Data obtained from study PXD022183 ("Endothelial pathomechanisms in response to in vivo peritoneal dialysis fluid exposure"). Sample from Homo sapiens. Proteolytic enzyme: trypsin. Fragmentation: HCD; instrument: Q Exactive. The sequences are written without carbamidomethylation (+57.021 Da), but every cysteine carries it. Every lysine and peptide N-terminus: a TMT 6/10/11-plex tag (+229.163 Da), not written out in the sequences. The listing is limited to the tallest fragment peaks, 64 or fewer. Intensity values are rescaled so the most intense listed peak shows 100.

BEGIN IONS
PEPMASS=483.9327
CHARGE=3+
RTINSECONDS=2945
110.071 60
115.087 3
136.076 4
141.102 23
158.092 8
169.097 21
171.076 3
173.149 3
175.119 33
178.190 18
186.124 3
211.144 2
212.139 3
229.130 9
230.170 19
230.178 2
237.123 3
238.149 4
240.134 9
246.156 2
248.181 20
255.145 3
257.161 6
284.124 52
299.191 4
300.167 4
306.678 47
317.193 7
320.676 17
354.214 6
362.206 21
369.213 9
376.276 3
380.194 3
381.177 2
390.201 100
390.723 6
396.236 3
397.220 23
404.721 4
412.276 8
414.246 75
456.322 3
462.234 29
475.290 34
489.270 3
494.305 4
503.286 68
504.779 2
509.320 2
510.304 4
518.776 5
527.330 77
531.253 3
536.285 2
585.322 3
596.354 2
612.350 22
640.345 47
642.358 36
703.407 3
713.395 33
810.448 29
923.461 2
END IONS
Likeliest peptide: CIHPADIPAAR
ID confidence: 99%
Modifications: only the fixed ones
Chemical formula: C60[13C]4H105N18[15N]O17S
Calculated mass: 1448.7761 Da
Intensity explained: 82%
Cleavages seen: 10 of 10
From protein: Threonine synthase-like 1 (THNSL1, Q8IYQ7)
Location: 299-309
Organism: Homo sapiens
Precursor neutral mass: 1448.776 Da
Interpreted peaks:
immonium H: 110.07
internal-PA-CO: 141.10
y_1-NH3: 158.09
internal-PA: 169.10
y_1: 175.12
internal-IP: 211.14
y_2-NH3: 229.13
intact tag: 230.17
internal-PAA: 240.13
y_2: 246.16
internal-PAD: 284.12
y_3-NH3: 300.17
y_3: 317.19
b_3^2: 320.68
a_1: 362.21
b_1: 390.20
y_4-H2O: 396.24
y_4-NH3: 397.22
b_5^2: 404.72
y_4: 414.25
b_6^2: 462.23
a_2: 475.29
b_2: 503.29
y_5-NH3: 510.30
b_7^2: 518.78
y_5: 527.33
a_3: 612.35
b_3: 640.35
y_6: 642.36
y_7: 713.40
y_8: 810.45
b_6: 923.46